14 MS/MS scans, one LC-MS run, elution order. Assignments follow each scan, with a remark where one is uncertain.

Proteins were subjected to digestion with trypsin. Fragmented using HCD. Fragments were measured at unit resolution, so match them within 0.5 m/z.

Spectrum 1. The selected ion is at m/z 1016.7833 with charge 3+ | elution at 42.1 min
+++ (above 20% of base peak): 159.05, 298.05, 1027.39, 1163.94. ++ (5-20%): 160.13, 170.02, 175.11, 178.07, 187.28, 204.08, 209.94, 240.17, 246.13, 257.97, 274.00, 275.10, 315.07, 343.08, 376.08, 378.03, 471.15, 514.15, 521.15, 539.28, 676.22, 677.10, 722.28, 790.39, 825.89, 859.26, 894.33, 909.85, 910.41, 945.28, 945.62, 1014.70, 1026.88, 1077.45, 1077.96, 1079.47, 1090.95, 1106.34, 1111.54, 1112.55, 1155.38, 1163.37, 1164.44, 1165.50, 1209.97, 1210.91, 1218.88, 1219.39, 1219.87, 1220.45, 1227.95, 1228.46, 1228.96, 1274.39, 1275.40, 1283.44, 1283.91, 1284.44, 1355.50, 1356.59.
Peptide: SSWQEGDTYAC[Carbamidomethyl]VVM[Carbamidomethyl]HEALHNHYTQK (prob. 25%); alternatively SSWQEGDTYAC[Carbamidomethyl]VVMH[Carbamidomethyl]EALHNHYTQK (prob. 5%)
The doubt is over which residue is modified.
What each peak is for the first candidate: immonium W (159.05), b2 (175.11), b3-H2O (343.08), y3 (376.08), b4-H2O (471.15), y4 (539.28), y5 (676.22), y5 M+1 (677.10), y7-NH3 (910.41), y17²⁺ (1079.47), y9 (1111.54), y9 M+1 (1112.55)

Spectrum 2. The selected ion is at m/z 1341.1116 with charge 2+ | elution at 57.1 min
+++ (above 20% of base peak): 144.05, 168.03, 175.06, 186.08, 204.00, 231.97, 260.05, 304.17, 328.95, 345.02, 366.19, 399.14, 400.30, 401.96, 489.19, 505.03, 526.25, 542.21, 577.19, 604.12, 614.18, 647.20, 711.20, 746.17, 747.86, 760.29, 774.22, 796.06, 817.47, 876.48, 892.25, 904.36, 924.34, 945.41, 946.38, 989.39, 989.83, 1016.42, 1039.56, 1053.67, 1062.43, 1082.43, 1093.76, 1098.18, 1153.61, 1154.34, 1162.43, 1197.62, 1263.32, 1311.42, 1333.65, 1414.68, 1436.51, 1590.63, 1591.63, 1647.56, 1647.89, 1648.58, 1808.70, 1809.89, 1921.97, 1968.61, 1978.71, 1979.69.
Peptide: LAC[Carbamidomethyl]C[Carbamidomethyl]VVGLC[Carbamidomethyl]GPGPWAHQAQENAER selected as M+1 (prob. 98%)
What each peak is: b2-NH3 (168.03), y1 (175.06), y2 (304.17), b3 (345.02), y4 (489.19), b4 (505.03), b5 (604.12), y6 (746.17), b7 (760.29), y14²⁺ (796.06), y7 (817.47), y16²⁺ (904.36), y8 (945.41), y18²⁺ (989.83), a10 (1062.43), y9 (1082.43), b21²⁺ or y10 (1153.61), y12 (1436.51), y14 (1590.63), y14 M+1 (1591.63), y15 (1647.56)

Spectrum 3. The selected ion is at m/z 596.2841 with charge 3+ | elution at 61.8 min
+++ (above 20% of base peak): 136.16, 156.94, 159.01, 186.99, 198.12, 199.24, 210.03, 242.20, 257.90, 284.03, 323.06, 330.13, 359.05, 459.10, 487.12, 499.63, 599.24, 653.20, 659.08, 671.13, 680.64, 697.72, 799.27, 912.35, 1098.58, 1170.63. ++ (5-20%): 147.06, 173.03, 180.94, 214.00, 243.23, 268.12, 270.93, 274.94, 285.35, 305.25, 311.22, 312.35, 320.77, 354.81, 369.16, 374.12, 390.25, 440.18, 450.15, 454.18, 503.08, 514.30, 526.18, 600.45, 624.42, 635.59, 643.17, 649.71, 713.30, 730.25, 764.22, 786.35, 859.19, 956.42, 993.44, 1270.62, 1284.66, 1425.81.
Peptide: no reliable match

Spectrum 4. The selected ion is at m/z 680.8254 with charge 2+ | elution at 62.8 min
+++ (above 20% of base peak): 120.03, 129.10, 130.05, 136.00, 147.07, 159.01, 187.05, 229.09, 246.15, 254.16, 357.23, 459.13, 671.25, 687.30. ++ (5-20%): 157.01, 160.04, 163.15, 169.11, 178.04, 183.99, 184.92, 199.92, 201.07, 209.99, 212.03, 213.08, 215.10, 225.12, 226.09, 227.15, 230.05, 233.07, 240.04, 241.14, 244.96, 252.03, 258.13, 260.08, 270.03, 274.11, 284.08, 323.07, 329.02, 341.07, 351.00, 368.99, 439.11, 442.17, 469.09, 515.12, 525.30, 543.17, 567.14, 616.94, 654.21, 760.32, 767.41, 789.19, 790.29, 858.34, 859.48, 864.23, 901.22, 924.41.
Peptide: [Carbamyl]-QGQHFC[Carbamidomethyl]GGSLVK (prob. 20%); alternatively ASDADLNWNNLK (prob. 10%)
The evidence is split between these peptides.
What each peak is for the first candidate: immonium F (120.03), y1-H2O (129.10), y1 (147.07), b2-NH3 (212.03), b2 (229.09), y2 (246.15), a3 (329.02), b3 (357.23), b7 (858.34)

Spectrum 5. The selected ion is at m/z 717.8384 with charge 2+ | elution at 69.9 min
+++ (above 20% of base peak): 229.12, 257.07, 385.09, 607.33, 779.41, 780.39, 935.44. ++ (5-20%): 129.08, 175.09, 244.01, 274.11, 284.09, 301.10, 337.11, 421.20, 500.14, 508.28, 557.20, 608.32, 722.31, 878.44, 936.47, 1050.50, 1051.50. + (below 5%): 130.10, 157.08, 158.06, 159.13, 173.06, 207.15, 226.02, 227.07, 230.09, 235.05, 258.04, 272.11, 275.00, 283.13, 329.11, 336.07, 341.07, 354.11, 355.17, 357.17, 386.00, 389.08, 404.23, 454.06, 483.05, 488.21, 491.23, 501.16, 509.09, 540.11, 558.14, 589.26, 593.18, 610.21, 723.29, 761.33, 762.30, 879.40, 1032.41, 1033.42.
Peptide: C[Carbamidomethyl]LQ[Ammonia-loss]DGVGDVSFVR (prob. 40%)
What each peak is: y1-H2O (157.08), y1-NH3 (158.06), y1 (175.09), y2-NH3 or b2-NH3 (257.07), b2 or y2 (274.11), a3 (357.17), b3 (385.09), b3 M+1 (386.00), y3-NH3 (404.23), y3 (421.20), b4-NH3 (483.05), y4-NH3 (491.23), b4 (500.14), b4 M+1 (501.16), y4 (508.28), y4 M+1 (509.09), b5-NH3 (540.11), b5 (557.20), b5 M+1 (558.14), y5-H2O (589.26), y5 (607.33), y5 M+1 (608.32), y6 (722.31), y6 M+1 (723.29), y7-H2O (761.33), y7 (779.41), y7 M+1 (780.39), y8 (878.44), y8 M+1 (879.40), y9 (935.44), y9 M+1 (936.47), y10-H2O (1032.41), y10 (1050.50), y10 M+1 (1051.50)

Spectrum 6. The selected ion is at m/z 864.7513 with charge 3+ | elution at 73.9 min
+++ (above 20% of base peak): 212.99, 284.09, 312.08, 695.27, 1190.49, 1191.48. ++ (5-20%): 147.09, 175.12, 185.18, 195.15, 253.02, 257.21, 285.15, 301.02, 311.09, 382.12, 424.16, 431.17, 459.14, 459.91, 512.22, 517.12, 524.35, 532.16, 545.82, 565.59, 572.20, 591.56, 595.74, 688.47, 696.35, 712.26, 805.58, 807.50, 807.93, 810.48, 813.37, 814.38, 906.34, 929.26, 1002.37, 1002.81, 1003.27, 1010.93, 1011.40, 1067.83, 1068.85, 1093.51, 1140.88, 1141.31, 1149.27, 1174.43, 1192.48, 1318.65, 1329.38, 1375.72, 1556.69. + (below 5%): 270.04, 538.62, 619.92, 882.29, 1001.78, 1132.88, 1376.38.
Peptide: [Formyl]-SPVFLYEDHTGKPGPEDYPLFR (prob. 90%)
What each peak is: y1 (175.12), b2 (212.99), a3 (284.09), b3 (312.08), a4 (431.17), b4 (459.14), y4 (532.16), b5 (572.20), y10²⁺ (595.74), y12²⁺ (688.47), y5 (695.27), y5 M+1 (696.35), y14²⁺ (807.50), y6 (810.48), y17²⁺ (1010.93), y9 (1093.51), y19²⁺ (1140.88), y10 (1190.49), y10 M+1 (1191.48), y11 (1318.65), y12 (1375.72), b14 (1556.69)

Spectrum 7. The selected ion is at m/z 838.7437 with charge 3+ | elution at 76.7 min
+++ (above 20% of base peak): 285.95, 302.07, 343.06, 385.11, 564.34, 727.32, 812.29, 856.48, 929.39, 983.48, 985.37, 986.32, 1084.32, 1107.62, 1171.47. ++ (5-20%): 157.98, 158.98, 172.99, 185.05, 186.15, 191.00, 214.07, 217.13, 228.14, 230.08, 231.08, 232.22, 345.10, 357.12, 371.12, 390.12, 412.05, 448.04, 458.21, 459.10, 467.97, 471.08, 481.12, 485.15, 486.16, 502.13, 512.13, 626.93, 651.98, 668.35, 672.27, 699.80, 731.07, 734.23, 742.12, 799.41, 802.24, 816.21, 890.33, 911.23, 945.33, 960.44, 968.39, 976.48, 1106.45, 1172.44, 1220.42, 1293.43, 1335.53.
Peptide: IGDLVSTDQPFGLSVEEYGFQGR (prob. 90%)
What each peak is: y1-NH3 (157.98), y2-H2O (214.07), b3 (285.95), y5 (564.34), b7-H2O (668.35), b13²⁺ (672.27), y6 (727.32), y7 (856.48), b9 (929.39), y8-NH3 (968.39), y8 (985.37), y8 M+1 (986.32), y9 (1084.32), y10 (1171.47)

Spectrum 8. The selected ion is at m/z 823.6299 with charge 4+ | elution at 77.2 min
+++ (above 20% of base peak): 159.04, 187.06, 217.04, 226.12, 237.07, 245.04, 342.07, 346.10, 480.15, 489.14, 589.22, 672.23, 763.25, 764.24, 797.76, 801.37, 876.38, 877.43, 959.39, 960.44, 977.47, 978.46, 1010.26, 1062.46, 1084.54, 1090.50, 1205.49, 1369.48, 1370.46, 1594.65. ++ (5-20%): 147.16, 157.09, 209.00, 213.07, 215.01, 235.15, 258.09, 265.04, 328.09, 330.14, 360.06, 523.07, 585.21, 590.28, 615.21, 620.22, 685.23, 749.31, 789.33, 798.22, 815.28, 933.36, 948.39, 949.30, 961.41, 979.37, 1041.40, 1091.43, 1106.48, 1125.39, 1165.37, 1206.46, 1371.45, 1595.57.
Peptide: RPC[Carbamidomethyl]FSDLTLDETYVPKPFDGESFTFHAD (prob. 99%)
What each peak is: y2-H2O (187.06), a2 (226.12), b2-NH3 (237.07), y4²⁺ (245.04), y3 (342.07), y4 (489.14), y12²⁺ (685.23), y13²⁺ (749.31), b6 (763.25), b6 M+1 (764.24), y14²⁺ (797.76), b7 (876.38), b7 M+1 (877.43), b8-H2O (959.39), b8-H2O M+1 (960.44), b8 (977.47), b8 M+1 (978.46), y9 or b17²⁺ (1010.26), a9 (1062.46), b9 (1090.50), b9 M+1 (1091.43), y10 (1125.39), b10 (1205.49), b10 M+1 (1206.46), y12 (1369.48), y12 M+1 (1370.46), y14 (1594.65), y14 M+1 (1595.57)

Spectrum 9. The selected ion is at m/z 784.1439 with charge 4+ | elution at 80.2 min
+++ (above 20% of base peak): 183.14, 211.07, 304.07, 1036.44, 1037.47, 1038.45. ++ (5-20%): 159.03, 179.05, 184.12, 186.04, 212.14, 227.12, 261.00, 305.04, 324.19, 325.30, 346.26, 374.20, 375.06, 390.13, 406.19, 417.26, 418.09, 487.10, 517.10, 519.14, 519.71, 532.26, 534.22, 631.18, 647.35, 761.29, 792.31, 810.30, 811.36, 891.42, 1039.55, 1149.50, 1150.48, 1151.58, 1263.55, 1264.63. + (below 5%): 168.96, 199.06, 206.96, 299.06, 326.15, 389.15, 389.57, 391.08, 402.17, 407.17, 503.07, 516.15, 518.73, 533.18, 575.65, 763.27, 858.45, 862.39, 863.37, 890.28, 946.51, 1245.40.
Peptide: ANLLSPFGKNPELQVDFGTGTGEGGDIPFR (prob. 70%)
What each peak is: b2 (186.04), b3 (299.06), y2-H2O (304.07), y5²⁺ (324.19), y3-NH3 (402.17), y4 (532.26), y5 (647.35), y7 (761.29), y15²⁺ (763.27), b16²⁺ (862.39), y20-H2O²⁺ (1037.47), y13 (1263.55), y13 M+1 (1264.63)

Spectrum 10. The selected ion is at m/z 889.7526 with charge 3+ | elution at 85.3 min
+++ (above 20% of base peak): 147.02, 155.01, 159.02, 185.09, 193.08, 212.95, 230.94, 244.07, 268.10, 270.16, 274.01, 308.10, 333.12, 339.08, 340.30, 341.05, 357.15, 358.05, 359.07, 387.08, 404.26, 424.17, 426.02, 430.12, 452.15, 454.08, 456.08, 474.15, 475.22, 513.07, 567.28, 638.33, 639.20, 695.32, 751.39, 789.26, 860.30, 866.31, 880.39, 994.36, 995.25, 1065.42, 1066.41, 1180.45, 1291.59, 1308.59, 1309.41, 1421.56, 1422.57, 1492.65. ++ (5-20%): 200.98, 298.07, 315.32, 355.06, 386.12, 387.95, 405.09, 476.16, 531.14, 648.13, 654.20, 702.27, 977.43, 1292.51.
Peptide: [Carbamyl]-DDLSGYVDPGLALQDAQDLYAAGEK (prob. 90%)
What each peak is: y1 (147.02), b1 (159.02), b2 (274.01), y3 (333.12), a3 (359.07), y4-H2O (386.12), b3 (387.08), b3 M+1 (387.95), y4 (404.26), b4-H2O (456.08), b4 (474.15), y5 (475.22), y5 M+1 (476.16), b5 (531.14), y6 (638.33), y6 M+1 (639.20), y13-H2O²⁺ (702.27), y7 (751.39), y8 (866.31), y17²⁺ (880.39), y9-NH3 (977.43), y9 (994.36), y10 (1065.42), y10 M+1 (1066.41), y11 (1180.45), y12 (1308.59), y12 M+1 (1309.41), y13 (1421.56), y13 M+1 (1422.57), y14 (1492.65)

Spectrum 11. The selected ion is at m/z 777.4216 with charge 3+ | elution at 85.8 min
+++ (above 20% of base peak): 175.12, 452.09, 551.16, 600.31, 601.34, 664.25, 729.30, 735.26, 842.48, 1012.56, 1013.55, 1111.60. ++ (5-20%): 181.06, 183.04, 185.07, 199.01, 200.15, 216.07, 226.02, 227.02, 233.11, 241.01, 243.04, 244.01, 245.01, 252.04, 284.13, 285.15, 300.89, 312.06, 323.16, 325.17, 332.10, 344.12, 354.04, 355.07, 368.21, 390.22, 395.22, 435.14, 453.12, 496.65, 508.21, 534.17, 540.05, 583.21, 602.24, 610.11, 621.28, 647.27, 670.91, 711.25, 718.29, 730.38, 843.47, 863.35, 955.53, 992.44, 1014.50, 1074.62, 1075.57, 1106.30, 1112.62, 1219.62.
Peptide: [Carbamyl]-HAAEVLAQENLVGLLEPINTR (prob. 85%)
What each peak is: y1 (175.12), b1 (181.06), b2 (252.04), b3 (323.16), b7²⁺ (368.21), y3 (390.22), b4-NH3 (435.14), b4 (452.09), b4 M+1 (453.12), b9²⁺ (496.65), b5 (551.16), y5 (600.31), y5 M+1 (601.34), b6 (664.25), y6 (729.30), y6 M+1 (730.38), b7 (735.26), y7 (842.48), y7 M+1 (843.47), b8 (863.35), y8 (955.53), b9 (992.44), y9 (1012.56), y9 M+1 (1013.55), y20²⁺ (1075.57), y10 (1111.60), y10 M+1 (1112.62), b11 (1219.62)

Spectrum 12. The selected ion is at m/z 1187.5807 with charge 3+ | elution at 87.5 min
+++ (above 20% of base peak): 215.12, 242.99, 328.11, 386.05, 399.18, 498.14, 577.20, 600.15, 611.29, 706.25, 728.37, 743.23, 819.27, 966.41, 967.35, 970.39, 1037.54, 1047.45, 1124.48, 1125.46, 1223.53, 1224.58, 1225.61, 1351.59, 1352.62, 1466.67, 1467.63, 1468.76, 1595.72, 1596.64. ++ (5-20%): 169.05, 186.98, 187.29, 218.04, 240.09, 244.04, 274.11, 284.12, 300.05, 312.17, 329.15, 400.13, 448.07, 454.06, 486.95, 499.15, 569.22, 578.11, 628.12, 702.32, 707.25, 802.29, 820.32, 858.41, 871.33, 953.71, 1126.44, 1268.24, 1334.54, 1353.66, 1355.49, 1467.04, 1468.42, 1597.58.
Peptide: DVLAVIEKPTGSEQPAGC[Carbamidomethyl]LEN[Deamidated]QVSAFLEEIC[Carbamidomethyl]R (prob. 65%); alternatively DVLAVIEKPTGSEQPAGC[Carbamidomethyl]LENQ[Deamidated]VSAFLEEIC[Carbamidomethyl]R (prob. 35%)
The doubt is over which residue is modified.
What each peak is for the first candidate: a2 (186.98), b2 (215.12), a3 (300.05), b3 (328.11), b4 (399.18), b4 M+1 (400.13), y3 (448.07), b5 (498.14), b5 M+1 (499.15), y4 (577.20), b6 (611.29), y5 (706.25), y5 M+1 (707.25), y6-NH3 (802.29), y6 (819.27), y6 M+1 (820.32), y7 (966.41), y7 M+1 (967.35), y8 (1037.54), y18²⁺ (1047.45), y9 (1124.48), y9 M+1 (1125.46), y10 (1223.53), y10 M+1 (1224.58), y11-NH3 (1334.54), y11 (1351.59), y12 (1466.67), b14 (1467.63), y13 (1595.72), y13 M+1 (1596.64)

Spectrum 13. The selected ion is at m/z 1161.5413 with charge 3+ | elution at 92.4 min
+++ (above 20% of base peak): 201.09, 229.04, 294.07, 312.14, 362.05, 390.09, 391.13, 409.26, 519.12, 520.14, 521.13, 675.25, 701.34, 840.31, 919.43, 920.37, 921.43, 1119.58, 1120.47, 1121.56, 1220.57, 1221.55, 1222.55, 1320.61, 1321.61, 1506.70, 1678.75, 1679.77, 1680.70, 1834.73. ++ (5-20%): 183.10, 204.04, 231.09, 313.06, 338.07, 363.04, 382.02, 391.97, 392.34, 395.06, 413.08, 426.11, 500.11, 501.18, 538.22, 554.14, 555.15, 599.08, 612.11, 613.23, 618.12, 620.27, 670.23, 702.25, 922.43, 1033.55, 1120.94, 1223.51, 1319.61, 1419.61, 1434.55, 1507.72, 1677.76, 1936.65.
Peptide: C[Pyro-carbamidomethyl]FVEVTEEGTEAAAATGVGDSVVTSLPFHESFR (prob. 40%)
What each peak is: y5²⁺ (338.07), a3 (362.05), b3 (390.09), y3 (409.26), b4 (519.12), y4 (538.22), y17³⁺ (612.11), b5 (618.12), y5 (675.25), y7 (919.43), y9 (1119.58), y10 (1220.57), y11 (1319.61), y15 (1677.76)

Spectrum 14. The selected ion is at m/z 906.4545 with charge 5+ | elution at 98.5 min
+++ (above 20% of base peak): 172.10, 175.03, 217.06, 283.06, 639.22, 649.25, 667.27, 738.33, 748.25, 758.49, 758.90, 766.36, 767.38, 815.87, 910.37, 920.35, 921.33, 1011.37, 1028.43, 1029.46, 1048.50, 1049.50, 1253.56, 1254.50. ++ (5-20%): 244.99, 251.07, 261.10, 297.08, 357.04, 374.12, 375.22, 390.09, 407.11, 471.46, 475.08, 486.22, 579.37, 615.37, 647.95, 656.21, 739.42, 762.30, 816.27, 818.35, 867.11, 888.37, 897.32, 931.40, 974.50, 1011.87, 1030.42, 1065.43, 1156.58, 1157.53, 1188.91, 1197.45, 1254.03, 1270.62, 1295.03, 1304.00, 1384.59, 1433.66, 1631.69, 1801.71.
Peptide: unidentified